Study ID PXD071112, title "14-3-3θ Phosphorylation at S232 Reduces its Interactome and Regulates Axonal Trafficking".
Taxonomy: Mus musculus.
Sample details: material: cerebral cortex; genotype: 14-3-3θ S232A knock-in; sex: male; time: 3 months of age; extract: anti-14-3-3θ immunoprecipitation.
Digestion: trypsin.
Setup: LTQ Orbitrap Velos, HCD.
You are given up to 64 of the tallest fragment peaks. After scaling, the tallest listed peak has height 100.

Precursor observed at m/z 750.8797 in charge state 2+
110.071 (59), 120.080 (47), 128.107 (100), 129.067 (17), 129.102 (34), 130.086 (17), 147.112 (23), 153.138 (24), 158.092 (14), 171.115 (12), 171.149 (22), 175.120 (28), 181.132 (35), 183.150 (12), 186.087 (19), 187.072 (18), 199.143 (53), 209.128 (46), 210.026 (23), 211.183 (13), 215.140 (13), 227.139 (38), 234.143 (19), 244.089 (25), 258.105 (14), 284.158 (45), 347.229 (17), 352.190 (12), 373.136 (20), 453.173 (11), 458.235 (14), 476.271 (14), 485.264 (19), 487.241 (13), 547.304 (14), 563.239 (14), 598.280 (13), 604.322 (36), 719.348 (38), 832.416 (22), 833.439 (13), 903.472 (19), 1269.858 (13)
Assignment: (ac)-LAGEGQAIDGAELSK (90%)
Modifications: acetylation on the N-terminus
Calculated mass: 1499.7468 Da
Mass error: -1.3 ppm
Intensity explained: 61%
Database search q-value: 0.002
Protein's organism: Mus musculus
Order not shown by the fragments: L1-A2, E4-Q6, A7-I8
Fragment ions: 147.112 -> y1; 234.143 -> y2; 347.229 -> y3; 476.271 -> y4; 547.304 -> y5; 604.322 -> y6; 719.348 -> y7; 903.472 -> y9; 227.139 -> b2; 284.158 -> b3; 598.280 -> b6; 129.102 -> y1-H2O; 130.086 -> y1-NH3; 209.128 -> b2-H2O; 128.107 -> a1; 199.143 -> a2; 129.067 -> int(AG); 158.092 -> int(GQ-CO); 186.087 -> int(GQ); 187.072 -> int(GE); 244.089 -> int(GEG); 258.105 -> int(AGE); 373.136 -> int(DGAE)